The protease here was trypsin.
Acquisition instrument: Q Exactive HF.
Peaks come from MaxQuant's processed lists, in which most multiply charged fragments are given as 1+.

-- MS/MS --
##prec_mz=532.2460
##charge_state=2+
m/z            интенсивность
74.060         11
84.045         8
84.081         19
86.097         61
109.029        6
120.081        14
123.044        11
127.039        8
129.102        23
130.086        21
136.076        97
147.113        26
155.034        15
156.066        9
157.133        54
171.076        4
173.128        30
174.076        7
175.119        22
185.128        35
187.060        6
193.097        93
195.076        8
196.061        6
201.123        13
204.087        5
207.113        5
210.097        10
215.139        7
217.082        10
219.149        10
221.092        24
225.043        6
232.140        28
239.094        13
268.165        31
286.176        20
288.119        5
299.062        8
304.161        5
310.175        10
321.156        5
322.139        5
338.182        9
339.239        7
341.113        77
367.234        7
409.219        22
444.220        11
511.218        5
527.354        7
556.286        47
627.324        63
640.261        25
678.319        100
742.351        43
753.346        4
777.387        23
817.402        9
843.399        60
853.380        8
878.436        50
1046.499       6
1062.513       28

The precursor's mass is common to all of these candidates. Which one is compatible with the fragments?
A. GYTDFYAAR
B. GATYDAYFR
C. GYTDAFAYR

Select C (GYTDAFAYR). Totals of matched b and y ions: 6 for A, 2 for B and 9 for C.

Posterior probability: 99%
Marked peaks: 136.076 = imm. Y, 193.097 = a2, 627.324 = y5, 843.399 = y7, 556.286 = y4, 742.351 = y6, 221.092 = b2, 175.119 = y1, 409.219 = y3, 120.081 = imm. F, 74.060 = imm. T, 338.182 = y2, 321.156 = y2-NH3, 288.119 = internal-TDA, 322.139 = b3